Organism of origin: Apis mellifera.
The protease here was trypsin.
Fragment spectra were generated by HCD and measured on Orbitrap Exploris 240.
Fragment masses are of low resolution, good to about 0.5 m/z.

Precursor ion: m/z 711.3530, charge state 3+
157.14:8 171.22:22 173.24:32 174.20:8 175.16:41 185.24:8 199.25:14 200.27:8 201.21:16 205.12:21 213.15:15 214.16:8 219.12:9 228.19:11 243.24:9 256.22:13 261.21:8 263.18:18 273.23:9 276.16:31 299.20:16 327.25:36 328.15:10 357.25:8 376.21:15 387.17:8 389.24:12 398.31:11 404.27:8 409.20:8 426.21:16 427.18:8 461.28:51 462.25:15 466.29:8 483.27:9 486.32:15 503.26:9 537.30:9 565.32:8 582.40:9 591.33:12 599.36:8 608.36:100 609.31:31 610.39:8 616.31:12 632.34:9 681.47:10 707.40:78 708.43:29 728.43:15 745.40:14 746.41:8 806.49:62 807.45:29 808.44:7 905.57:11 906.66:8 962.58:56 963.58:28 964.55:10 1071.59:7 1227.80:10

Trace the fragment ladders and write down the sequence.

The uncharged mass of the precursor at m/z 711.3530 (3+) is 2131.037 Da.

Start at 19.018 (water plus a proton) and follow the y series from the C-terminus:
y1 175.16: +156.14 = R
y3 404.27: +229.11 = possibly D + N, or K/Q + T (order not shown)
y4 461.28: +57.01 = G
y5 608.36: +147.08 = F
y6 707.40: +99.04 = V
y7 806.49: +99.09 = V
y8 905.57: +99.08 = V
y9 962.58: +57.01 = G
Step from the last y ion to MH+: 1169.46 = an unread stretch

Take a proton (1.007) as the start and read the b series from the N-terminus:
b2 205.12: +204.11 = possibly C + T, or F + G, or G + M(+15.99) (order not shown)
b3 276.16: +71.04 = A
b4 389.24: +113.08 = L/I
b5 503.26: +114.02 = N
b6 616.31: +113.05 = L/I
b7 745.40: +129.09 = E
b? 1071.59: +326.19 = perhaps Y + Y

Across the two ladders, b 1071.59 to the complement of y 962.58: 98.88 = V

Reading, N- to C-terminus: [204.11 Da]ALNLE[326.19 Da]VGVVVFG[229.11 Da]R (unresolved stretches are given as masses). L stands for leucine or isoleucine, which have the same mass.

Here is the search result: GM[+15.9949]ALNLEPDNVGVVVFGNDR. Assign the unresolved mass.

204.11: GM[+15.9949], 204.057 by calculation
326.19: PDN, 326.123 by calculation
229.11: ND, 229.070 by calculation
Peptide mass: 2131.037 Da (calculated).

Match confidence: firm
Peak identities: y1 +R 175.16; y3 +ND 404.27; y4 +G 461.28; y5 +F 608.36; y6 +V 707.40; y7 +V 806.49; y8 +V 905.57; y9 +G 962.58; b2 +GM[+15.9949] 205.12; b3 +A 276.16; b4 +L 389.24; b5 +N 503.26; b6 +L 616.31; b7 +E 745.40; b10 +PDN 1071.59; y1-H2O 157.14; y3-NH3 387.17; y5-NH3 591.33; b5-NH3 486.32; b6-NH3 599.36; b7-NH3 728.43; y4 13C 462.25; y5 13C 609.31; y6 13C 708.43; b7 13C 746.41; y7 13C 807.45; y8 13C 906.66; y9 13C 963.58